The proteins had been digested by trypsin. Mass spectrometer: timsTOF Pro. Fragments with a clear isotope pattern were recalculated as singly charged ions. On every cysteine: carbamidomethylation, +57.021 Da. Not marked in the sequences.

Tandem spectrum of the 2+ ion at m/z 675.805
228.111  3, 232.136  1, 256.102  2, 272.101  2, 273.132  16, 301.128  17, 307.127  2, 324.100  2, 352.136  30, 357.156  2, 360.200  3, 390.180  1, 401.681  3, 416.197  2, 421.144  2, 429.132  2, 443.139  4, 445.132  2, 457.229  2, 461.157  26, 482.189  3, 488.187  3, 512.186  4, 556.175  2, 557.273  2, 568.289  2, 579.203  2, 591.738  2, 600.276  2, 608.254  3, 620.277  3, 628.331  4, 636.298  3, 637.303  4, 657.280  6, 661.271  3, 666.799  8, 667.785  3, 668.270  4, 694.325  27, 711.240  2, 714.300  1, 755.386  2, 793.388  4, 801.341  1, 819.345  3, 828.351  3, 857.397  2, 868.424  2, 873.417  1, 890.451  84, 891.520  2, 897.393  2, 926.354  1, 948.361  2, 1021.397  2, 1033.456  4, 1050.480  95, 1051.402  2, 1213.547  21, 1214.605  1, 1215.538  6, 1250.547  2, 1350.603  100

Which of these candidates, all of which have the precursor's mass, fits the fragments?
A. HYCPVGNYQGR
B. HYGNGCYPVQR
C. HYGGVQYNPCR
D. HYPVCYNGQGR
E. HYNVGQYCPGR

A
b and y ions matched to peaks: 13 for A, 3 for B, 3 for C, 7 for D and 4 for E.

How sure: 99%
Explained peaks:
1350.60 → prec
1050.48 → y9
890.45 → y8
694.33 → y6
461.16 → b3
1213.55 → y10
301.13 → b2
273.13 → a2
666.80 → prec-H2O 2+
657.28 → b5
637.30 → y5
1033.46 → y9-NH3
793.39 → y7
828.35 → b7
620.28 → y5-NH3
360.20 → y3
357.16 → CPV internal
324.10 → YC internal
232.14 → y2
714.30 → b6
873.42 → y8-NH3